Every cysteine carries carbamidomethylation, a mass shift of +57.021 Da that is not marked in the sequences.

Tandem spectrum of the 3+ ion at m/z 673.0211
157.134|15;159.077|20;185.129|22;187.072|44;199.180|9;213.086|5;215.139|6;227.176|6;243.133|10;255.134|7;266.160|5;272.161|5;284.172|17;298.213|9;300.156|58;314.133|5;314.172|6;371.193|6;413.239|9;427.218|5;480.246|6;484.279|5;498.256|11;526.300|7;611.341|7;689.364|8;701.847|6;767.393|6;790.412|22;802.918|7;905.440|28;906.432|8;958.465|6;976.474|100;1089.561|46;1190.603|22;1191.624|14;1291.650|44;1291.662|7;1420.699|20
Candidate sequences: {"DALLALETTIADTYLEHK": "99%"}
Modifications: none; Elemental formula: C90H145N21O31; Protein match: Exocyst complex component 2 (LOC113492860, A0A7E5VDK1); Species: Trichoplusia ni; Measured neutral mass: 2016.041 Da; Order taken from the database: D1-A2, L15-E16, H17-K18
Peak assignments: 976.474 = y8 | 300.156 = b3 | 1089.561 = y9 | 187.072 = b2 | 1291.650 = y11 | 905.440 = y7 | 185.129 = int AL | 1190.603 = y10 | 790.412 = y6 | 159.077 = a2 | 1420.699 = y12 | 284.172 = y2 | 157.134 = int AL-CO | 243.133 = int LE | 413.239 = b4 | 199.180 = int LL-CO | 298.213 = int ALL | 689.364 = y5 | 526.300 = y4 | 802.918 = y14 2+ | 958.465 = y8-H2O | 227.176 = int LL | 215.139 = int TI | 767.393 = y13 2+ | 314.172 = int ALE | 701.847 = y12-H2O 2+ | 484.279 = b5 | 272.161 = a3 | 266.160 = y2-H2O

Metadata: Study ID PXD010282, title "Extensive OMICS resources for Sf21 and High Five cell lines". The study's record names Spodoptera frugiperda and Trichoplusia ni. Experimental condition: strain: High Five; material: cells; extract: tryptic peptides, high pH reversed-phase prefractionated; method: MaxQuant Andromeda peak list, HCD FTMS. Protein digestion was performed with trypsin. Charge deconvolution was applied to those fragments whose charge was readable.